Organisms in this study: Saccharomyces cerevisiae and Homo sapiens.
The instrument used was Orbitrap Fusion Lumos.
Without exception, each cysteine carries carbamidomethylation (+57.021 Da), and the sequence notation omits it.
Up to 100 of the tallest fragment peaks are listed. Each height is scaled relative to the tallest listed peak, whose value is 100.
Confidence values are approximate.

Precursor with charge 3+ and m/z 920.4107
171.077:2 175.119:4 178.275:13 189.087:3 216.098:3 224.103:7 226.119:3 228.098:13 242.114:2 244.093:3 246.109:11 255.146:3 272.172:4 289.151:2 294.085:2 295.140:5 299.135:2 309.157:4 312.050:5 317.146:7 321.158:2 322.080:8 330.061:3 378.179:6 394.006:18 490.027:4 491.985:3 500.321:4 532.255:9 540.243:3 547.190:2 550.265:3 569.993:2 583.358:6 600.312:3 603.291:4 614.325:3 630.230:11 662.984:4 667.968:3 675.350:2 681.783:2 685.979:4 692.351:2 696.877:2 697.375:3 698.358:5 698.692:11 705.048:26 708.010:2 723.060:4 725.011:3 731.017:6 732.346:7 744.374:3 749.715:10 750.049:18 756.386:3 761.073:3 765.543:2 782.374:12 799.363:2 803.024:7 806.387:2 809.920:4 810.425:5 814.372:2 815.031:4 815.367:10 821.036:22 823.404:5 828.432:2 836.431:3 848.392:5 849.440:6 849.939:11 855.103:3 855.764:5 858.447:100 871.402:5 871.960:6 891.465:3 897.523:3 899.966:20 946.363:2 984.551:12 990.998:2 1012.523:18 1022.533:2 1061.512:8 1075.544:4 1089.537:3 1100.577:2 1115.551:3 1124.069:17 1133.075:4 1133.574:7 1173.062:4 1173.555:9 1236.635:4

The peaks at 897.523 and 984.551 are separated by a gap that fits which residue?
The gap equals 87.028 and corresponds to serine (S), which has a residue mass of 87.032.

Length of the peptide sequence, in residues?
Its length is 26 residues.

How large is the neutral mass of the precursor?
Using (m/z − 1.00728) × 3, the mass is 2758.210 Da.

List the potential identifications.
{"TSGAPGS(ph)PQT(ph)PPERHDSGGSLPLTPR": "99%"}

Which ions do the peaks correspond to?
y16++ at 858.447 | y17-H3PO4++ at 899.966 | y19-H3PO4++ at 1012.523 | b3-H2O+ at 228.098 | y10+ at 984.551 | y16-NH3++ at 849.939 | b3+ at 246.109 | y22-H3PO4++ iso1 at 1173.555 | y19++ at 1061.512 | int. PGS(ph) at 322.080 | b4+ at 317.146 | int. PPERHD at 732.346 | y16-H2O++ at 849.440 | y5+ at 583.358 | y15++ iso1 at 810.425 | y15++ at 809.920 | y12+ at 1236.635 | y22-H3PO4++ at 1173.062 | y2+ at 272.172 | y1+ at 175.119 | y9+ at 897.523 | b2+ at 189.087 | y13++ iso1 at 697.375 | int. SGA at 216.098 | y2-NH3+ at 255.146 | int. GAP at 226.119 | b7-H3PO4+ at 540.243 | y13++ at 696.877 | a4+ at 289.151 | b4-H2O+ at 299.135 | b2-H2O+ at 171.077 | int. PGS(ph)PQ at 547.190 | b10-H3PO4+ at 946.363

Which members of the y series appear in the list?
y1, y2, y5, y9, y10, y12, y13, y15, y16 and y19.

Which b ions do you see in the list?
b2, b3 and b4.

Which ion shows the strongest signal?
m/z 858.447 is assigned as y16++, that is, the last 16 residues (PPERHDSGGSLPLTPR), charge 2+.